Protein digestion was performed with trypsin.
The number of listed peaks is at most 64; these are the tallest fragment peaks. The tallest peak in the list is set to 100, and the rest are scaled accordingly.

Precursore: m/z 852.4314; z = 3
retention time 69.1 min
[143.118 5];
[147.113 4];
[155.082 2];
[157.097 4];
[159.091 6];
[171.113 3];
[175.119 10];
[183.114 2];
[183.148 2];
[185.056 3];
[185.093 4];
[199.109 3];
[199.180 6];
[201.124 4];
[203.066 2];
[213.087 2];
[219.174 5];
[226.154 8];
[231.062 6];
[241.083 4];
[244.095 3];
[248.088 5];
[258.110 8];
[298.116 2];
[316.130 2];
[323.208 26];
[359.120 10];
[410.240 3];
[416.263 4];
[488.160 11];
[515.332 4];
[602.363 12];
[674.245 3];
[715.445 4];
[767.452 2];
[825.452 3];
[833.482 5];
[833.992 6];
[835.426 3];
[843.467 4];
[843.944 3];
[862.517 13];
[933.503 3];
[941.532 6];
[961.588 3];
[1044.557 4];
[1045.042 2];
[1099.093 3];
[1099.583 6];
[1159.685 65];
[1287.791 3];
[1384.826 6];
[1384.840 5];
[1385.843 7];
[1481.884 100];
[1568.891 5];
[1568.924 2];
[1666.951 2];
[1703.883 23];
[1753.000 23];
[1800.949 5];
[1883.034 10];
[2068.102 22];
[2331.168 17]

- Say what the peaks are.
  175.119 y1 +R
515.332 y5
602.363 y6 +S
715.445 y7 +I
862.517 y8 +F
961.588 y9 +V
1159.685 y11 +PT
1287.791 y12 +K
1384.826 y13 +P
1481.884 y14 +P
1568.924 y15 +S
833.482 y16++ +P
1753.000 y17 +S
941.532 y18++ +E
2068.102 y19 +W
1099.093 y20++ +E
231.062 b2 +DD
359.120 b3 +Q
488.160 b4 +E
674.245 b5 +W
203.066 a2
157.097 internal-GV
171.113 internal-PT-CO
183.114 internal-TV-H2O
185.093 internal-SP
199.109 internal-PT
201.124 internal-TV
226.154 internal-PK
244.095 internal-DQ
258.110 internal-QE
316.130 internal-EW
323.208 internal-PPK
410.240 internal-SPPK
159.091 immonium W

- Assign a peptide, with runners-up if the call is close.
  #1 DDQEWESPSPPKPTVFISGVIAR (98%)

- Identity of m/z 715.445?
  Identity of m/z 715.445: y7 - the last 7 residues (ISGVIAR), charge 1+.